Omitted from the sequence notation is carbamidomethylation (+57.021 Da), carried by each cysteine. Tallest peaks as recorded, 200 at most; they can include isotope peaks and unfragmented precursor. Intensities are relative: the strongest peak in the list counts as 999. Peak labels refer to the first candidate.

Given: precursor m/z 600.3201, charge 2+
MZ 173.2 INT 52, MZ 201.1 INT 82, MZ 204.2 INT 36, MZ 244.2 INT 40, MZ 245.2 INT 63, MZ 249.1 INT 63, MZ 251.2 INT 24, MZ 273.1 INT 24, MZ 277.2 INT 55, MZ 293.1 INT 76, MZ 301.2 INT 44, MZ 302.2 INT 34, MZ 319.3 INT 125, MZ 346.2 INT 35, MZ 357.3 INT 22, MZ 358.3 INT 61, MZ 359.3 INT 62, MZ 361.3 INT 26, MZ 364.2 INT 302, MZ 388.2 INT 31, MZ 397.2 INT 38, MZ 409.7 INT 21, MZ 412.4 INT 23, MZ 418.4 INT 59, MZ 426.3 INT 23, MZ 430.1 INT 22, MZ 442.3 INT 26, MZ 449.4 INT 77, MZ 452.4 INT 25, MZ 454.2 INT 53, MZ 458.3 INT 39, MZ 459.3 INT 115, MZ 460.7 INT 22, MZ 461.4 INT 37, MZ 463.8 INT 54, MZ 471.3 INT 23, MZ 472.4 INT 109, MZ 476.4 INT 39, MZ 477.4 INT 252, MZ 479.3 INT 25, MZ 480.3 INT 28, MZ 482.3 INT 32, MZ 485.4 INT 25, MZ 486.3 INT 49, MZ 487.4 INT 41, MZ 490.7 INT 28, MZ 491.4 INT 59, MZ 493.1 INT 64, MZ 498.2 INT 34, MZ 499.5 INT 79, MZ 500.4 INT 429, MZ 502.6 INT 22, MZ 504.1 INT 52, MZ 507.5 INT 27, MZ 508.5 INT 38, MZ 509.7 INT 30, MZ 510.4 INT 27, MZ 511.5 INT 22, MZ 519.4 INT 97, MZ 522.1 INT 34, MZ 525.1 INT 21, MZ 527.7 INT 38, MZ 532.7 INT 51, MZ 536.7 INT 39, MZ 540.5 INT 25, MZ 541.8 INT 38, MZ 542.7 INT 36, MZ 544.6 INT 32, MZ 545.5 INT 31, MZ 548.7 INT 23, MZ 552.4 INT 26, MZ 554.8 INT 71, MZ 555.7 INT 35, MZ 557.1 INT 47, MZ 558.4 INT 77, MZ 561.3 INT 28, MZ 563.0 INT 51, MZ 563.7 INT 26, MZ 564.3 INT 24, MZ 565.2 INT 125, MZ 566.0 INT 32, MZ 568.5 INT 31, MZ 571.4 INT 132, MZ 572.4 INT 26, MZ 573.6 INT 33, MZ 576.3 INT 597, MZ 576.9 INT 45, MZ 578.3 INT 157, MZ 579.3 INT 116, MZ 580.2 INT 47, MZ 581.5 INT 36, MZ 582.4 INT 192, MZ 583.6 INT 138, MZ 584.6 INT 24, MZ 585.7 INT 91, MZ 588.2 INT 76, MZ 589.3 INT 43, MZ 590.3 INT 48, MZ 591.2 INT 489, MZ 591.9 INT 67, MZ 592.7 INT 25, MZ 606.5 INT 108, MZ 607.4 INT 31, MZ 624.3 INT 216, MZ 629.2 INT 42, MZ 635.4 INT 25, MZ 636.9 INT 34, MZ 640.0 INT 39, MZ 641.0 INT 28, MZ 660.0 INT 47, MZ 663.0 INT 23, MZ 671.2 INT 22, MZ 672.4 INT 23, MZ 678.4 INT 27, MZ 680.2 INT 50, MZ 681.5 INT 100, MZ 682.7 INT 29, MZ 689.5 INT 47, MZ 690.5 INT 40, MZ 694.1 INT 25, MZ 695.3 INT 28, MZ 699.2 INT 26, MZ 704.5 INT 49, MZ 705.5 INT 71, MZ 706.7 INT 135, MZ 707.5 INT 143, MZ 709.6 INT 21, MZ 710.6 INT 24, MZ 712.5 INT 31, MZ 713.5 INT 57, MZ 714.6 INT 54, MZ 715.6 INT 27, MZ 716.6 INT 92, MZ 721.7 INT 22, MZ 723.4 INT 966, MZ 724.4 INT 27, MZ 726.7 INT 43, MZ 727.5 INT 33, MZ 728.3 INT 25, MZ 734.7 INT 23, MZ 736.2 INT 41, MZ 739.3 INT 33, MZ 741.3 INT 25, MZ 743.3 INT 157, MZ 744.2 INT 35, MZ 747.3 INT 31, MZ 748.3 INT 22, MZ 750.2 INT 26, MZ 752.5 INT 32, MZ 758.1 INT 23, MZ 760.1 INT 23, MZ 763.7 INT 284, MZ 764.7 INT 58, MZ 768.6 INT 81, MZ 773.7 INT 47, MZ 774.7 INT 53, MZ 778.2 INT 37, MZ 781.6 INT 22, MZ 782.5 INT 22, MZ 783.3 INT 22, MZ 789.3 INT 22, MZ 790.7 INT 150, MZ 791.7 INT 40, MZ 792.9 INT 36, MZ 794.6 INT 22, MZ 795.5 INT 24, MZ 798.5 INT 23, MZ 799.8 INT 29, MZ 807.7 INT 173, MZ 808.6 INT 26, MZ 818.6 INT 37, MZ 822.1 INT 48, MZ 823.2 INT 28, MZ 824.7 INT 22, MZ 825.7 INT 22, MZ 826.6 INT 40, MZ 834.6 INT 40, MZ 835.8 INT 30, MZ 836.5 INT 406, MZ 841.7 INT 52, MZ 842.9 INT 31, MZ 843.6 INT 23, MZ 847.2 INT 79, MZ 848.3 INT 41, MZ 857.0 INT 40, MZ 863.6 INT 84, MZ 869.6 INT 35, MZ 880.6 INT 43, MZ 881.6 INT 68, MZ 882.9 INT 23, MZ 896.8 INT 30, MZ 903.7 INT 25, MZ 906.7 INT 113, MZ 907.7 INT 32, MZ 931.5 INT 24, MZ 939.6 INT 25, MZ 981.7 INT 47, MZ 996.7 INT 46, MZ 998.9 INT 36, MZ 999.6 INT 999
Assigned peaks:
  204.2 y2+
  319.3 y3+
  418.4 y4+
  519.4 y5+
  576.3 y6+
  723.4 y7+
  836.5 y8+
  999.6 y9+
  500.4 y9++
  201.1 b2+
  364.2 b3+
  477.4 b4+
  624.3 b5+
  681.5 b6+
  782.5 b7+
  346.2 b3-H2O+
  459.3 b4-H2O+
  606.5 b5-H2O+
  863.6 b8-H2O+
  173.2 a2+
  591.2 parent-H2O++
  607.4 b5-H2O+ iso1
  724.4 y7+ iso1
Best match: SIYLFGTVN[Deamidated]GK
Assignment confidence: 99%
Modified residues: deamidation on N9
Monoisotopic mass: 1198.6234 Da
Error: +1.9 ppm
Explained intensity: 41%
Bonds covered: 8 of 10
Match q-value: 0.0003
Observed mass: 1198.626 Da
Stretches of unproven order: S1-I2, G10-K11

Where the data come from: The sample was prepared from Staphylococcus aureus subsp. aureus str. Newman. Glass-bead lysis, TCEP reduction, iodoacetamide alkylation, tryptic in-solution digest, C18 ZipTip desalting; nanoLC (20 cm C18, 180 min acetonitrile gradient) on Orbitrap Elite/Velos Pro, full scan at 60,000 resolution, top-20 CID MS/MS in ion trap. Recorded for this sample: strain: Newman; material: cells; medium: chemically defined medium without methionine; treatment: methionine addition after methionine deprivation; dose: 10 mM methionine; time: 240 min after methionine addition; method: Orbitrap Elite, label-free. Protease: trypsin. Fragmentation: CID. Fragment masses are of low resolution, good to about 0.5 m/z.